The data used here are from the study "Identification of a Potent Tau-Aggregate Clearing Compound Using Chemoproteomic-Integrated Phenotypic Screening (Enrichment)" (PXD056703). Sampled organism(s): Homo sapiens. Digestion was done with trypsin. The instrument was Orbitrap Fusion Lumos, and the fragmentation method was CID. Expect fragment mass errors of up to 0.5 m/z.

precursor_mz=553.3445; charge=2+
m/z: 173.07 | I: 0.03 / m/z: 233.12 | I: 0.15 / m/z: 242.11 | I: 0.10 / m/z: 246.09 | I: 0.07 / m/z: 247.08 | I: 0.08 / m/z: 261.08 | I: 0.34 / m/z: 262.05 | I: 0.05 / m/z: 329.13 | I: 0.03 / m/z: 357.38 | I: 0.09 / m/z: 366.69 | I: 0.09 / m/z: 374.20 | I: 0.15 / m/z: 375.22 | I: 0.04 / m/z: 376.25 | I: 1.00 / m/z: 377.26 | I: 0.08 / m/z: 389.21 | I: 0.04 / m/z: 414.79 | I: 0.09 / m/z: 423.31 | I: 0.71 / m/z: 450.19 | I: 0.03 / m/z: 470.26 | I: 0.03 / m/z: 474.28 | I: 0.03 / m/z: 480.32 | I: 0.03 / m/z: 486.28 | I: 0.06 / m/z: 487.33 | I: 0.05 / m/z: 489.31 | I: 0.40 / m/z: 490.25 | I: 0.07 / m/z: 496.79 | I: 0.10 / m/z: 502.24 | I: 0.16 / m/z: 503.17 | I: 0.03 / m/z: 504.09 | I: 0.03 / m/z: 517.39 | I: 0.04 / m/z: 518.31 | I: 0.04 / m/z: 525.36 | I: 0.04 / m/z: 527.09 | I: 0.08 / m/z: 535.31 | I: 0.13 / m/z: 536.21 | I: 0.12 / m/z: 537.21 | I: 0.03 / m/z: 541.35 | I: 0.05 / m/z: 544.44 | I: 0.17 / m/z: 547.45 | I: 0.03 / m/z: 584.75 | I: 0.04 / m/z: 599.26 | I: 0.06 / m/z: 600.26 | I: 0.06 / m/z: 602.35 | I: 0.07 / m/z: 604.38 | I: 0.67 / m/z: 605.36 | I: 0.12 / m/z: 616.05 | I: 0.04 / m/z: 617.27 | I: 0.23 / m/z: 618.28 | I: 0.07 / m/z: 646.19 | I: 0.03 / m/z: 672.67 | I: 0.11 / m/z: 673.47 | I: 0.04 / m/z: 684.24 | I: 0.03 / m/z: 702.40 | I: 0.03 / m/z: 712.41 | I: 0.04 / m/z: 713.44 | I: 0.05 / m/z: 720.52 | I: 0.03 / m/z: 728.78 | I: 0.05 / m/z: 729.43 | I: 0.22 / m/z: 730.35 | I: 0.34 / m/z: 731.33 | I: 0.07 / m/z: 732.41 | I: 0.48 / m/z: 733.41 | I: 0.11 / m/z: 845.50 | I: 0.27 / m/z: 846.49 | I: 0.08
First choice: IFLQDIK(tmt), 0.99
Modified residues: a TMT 6/10/11-plex tag on K7; Formula: C50[13C]4H89N10[15N]O13; Calculated monoisotopic mass: 1104.6746 Da; Share of listed intensity explained: 74%; Cleavages seen: 6 of 6; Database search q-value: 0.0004; Source protein: Ferritin heavy chain (FTH1, P02794); Location: 81-87; Organism: Homo sapiens; Order not fixed by the main ion series: none
Marked peaks: 376.25 y1, 489.31 y2, 604.38 y3, 732.41 y4, 366.69 y4++, 845.50 y5, 423.31 y5++, 496.79 y6++, 261.08 b2, 374.20 b3, 502.24 b4, 617.27 b5, 730.35 b6, 599.26 b5-H2O, 712.41 b6-H2O, 233.12 a2, 474.28 a4, 702.40 a6, 544.44 parent-H2O++, 375.22 b3 M+1, 377.26 y1 M+1, 490.25 y2 M+1, 503.17 b4 M+1, 605.36 y3 M+1, 618.28 b5 M+1, 731.33 b6 M+1, 733.41 y4 M+1, 846.49 y5 M+1